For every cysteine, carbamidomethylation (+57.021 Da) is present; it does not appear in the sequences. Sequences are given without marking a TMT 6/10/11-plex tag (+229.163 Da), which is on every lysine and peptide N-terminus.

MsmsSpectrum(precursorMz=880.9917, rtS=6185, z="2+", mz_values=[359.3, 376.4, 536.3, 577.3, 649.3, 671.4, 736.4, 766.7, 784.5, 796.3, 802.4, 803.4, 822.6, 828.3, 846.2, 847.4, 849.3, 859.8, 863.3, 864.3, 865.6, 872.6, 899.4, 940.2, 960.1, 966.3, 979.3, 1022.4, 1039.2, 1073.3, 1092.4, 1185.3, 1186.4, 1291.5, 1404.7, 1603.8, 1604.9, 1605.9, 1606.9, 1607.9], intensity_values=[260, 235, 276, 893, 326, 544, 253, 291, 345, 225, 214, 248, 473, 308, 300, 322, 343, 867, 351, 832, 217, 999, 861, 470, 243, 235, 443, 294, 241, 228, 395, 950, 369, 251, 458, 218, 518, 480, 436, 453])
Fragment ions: 376.4 -> y1 | 802.4 -> y6 | 649.3 -> b4 | 796.3 -> b5 | 359.3 -> y1-NH3 | 671.4 -> y5-H2O
Rank 1: QGAYFYLAGNAK
Confidence: fairly high, 90%
PTMs: only the fixed ones | Molecular formula: C77[13C]8H127N17[15N]2O21 | Error: +1.4 ppm | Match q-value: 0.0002 | Protein match: NADPH-dependent diflavin oxidoreductase 1 (NDOR1, Q9UHB4) | Position in protein: 542-553 | Residues the ladder does not order: Q1-Y4, L7-A11

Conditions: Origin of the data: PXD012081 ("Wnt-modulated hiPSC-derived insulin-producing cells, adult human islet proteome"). The specimen is from Homo sapiens. Cells and islets lysed, FASP digestion, TMT 11-plex labelling, offline basic pH reversed-phase fractionation into 12 fractions; nanoLC (Accucore C18, 2.5 h gradient) on Orbitrap Fusion with multi-notch SPS-MS3 quantification. Sample details: run type: fraction series; material: hiPSC-derived pancreatic endocrine cells and adult pancreatic islets (mixed in TMT pool); extract: basic pH reversed-phase peptide fraction. Digestion was done with trypsin. Acquired on Orbitrap Fusion with CID. Expect fragment mass errors of up to 0.5 m/z.